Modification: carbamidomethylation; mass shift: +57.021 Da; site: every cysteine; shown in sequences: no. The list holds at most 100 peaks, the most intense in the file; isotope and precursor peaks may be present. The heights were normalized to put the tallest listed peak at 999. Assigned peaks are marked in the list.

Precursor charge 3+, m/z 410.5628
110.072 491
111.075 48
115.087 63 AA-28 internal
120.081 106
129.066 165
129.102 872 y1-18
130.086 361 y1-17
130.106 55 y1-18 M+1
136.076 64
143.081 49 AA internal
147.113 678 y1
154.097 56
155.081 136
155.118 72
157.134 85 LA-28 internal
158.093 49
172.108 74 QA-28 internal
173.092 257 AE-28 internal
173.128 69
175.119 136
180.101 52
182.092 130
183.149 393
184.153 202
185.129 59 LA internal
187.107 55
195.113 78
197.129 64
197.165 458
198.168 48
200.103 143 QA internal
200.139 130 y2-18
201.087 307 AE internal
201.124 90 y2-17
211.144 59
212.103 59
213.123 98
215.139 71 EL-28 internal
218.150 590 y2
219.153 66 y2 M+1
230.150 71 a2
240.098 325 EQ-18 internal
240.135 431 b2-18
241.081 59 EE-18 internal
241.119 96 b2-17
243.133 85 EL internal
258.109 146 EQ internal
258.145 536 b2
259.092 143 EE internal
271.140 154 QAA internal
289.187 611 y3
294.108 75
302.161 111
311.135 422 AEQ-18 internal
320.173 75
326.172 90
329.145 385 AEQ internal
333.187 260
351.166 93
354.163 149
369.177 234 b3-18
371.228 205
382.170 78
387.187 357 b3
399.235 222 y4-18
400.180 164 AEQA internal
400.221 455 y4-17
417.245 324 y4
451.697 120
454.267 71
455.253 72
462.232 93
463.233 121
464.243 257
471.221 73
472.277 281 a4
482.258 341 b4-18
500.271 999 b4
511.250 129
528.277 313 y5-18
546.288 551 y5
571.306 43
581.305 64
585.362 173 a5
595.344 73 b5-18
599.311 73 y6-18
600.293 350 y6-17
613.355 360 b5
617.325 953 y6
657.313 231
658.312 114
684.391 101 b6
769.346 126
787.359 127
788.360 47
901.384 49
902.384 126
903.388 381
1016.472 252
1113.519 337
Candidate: KEELLAEQAAK
P(correct): 99%
Modified residues: none
Molecular formula: C53H92N14O19
Calculated monoisotopic mass: 1228.6663 Da
Bonds covered: 9 of 10
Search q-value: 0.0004

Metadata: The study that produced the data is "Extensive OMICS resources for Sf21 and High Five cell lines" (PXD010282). The study's record names Spodoptera frugiperda and Trichoplusia ni. The sample: strain: Sf21; material: cells; extract: tryptic peptides, high pH reversed-phase prefractionated; method: MaxQuant Andromeda peak list, HCD FTMS. Proteolysis was carried out with trypsin. Peaks come from MaxQuant's processed lists, in which most multiply charged fragments are given as 1+.